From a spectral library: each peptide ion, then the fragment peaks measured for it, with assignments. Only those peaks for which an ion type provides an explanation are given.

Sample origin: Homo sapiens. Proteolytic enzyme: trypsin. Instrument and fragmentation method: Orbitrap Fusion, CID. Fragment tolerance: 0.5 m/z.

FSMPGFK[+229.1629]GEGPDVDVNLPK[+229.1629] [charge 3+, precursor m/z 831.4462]
376.3	15	y1
473.4	90	y2
474.4	13	y2 13C
586.4	12	y3
642.0	8	y10(2+)
700.6	39	y4
701.5	11	y4 13C
709.9	100	y16(3+)
731.6	7	b12-H2O(2+)
734.8	9	y12(2+)
740.4	9	b12(2+)
753.7	34	y17(3+)
790.1	13	b13(2+)
799.6	17	y5
847.5	13	b14(2+)
888.1	24	b15-H2O(2+)
897.2	21	b15(2+)
913.9	12	y13(2+)
914.6	21	y6
915.6	8	y6 13C
945.5	8	b16-NH3(2+) or b16-H2O(2+)
954.1	13	b16(2+)
1001.8	45	b17-H2O(2+)
1010.7	65	b17(2+)
1013.7	8	y7
1015.8	7	y15(2+)
1024.5	7	b7
1064.2	23	y16(2+)
1210.7	7	b9
1267.7	8	b10
Assignment confidence: confident, 99%